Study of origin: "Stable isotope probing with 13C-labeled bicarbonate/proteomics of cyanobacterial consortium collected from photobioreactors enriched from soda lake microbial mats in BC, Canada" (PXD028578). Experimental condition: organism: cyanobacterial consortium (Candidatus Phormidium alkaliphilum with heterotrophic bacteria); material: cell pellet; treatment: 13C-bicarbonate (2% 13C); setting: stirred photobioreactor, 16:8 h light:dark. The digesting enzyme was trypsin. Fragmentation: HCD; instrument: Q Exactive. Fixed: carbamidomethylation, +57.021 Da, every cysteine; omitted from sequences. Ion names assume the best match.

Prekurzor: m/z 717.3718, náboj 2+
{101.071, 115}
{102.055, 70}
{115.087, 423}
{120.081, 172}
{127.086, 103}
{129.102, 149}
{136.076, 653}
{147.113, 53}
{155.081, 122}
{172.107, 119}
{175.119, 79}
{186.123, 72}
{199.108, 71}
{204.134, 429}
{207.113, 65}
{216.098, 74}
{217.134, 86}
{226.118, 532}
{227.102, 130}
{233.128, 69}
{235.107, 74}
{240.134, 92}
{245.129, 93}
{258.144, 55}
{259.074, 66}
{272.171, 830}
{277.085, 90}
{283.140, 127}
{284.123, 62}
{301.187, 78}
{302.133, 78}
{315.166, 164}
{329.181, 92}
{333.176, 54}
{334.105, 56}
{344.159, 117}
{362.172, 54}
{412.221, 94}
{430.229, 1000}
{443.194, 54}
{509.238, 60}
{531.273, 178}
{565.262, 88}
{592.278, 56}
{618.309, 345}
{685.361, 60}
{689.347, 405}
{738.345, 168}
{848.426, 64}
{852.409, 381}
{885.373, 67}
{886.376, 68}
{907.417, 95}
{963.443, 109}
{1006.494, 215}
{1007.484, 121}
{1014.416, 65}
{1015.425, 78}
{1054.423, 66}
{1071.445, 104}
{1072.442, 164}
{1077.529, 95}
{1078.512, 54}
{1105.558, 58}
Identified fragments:
  175.119 y1 +R
  272.171 y2 +P
  685.361 y6
  848.426 y7 +Y
  1006.494 y9 +GT
  1105.558 y10 +V
  258.144 b3 +ISG
  329.181 b4 +A
  240.134 b3-H2O
  301.187 a4
  216.098 SGA internal
  315.166 SGAV internal
  136.076 imm Y
Candidate: ISGAVGTYANLDPR (confidence 99%)
Chemical formula: C62H100N18O21 | Monoisotopic mass: 1432.7310 Da | Error: -1.4 ppm | Cleavages seen: 7 of 13 | Observed mass: 1432.729 Da